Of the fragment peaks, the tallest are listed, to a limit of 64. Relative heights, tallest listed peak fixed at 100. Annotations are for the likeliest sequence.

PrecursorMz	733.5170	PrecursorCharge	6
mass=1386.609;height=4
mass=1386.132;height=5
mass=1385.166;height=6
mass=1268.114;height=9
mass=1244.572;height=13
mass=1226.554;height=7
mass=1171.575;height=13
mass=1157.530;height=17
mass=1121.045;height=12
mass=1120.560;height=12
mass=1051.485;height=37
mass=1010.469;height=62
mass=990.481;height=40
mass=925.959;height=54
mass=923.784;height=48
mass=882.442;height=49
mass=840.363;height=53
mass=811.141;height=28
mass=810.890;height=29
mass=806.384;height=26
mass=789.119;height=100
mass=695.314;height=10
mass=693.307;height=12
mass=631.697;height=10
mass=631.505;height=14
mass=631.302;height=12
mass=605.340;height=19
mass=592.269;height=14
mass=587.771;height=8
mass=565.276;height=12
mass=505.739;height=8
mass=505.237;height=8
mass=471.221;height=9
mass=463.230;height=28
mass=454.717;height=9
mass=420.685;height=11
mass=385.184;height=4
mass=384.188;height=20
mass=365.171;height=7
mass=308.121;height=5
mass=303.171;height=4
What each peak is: 303.171 [y(5)^2], 384.188 [internal PSAQ], 420.685 [b(8)^2], 505.739 [b(10)^2], 605.340 [y(5)], 840.363 [b(8)], 882.442 [y(15)^2], 923.784 [y(24)^3], 925.959 [y(16)^2], 1010.469 [b(10)], 1157.530 [b(11)], 1226.554 [b(12)-18], 1244.572 [b(12)], 1268.114 [y(22)^2], 1385.166 [y(24)^2]
Putative IDs:
1. FGSPHADQLGFSPSAQPHGHTFNQSSSSQWRQDALSSQRK: good, 90%
Modified residues: none; Error: +0.7 ppm; Matched intensity: 45%; Backbone bonds with an ion: 9 of 39; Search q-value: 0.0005; From protein: RNA-binding protein 7 (Rbm7, Q9CQT2); Protein's organism: Mus musculus; Observed mass: 4395.058 Da; Stretches of unproven order: F1-Q8, L9-G10, P13-Q16, P17-H18, G19-Q24, S26-L35, S36-K40

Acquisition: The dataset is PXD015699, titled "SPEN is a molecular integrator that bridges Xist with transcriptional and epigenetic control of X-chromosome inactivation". The sample is from Mus musculus. Experimental condition: material: nuclear extract; extract: GFP-trap immunoprecipitate. The proteins had been digested by trypsin. The measurements used Q Exactive HF-X as the mass spectrometer and HCD for fragmentation.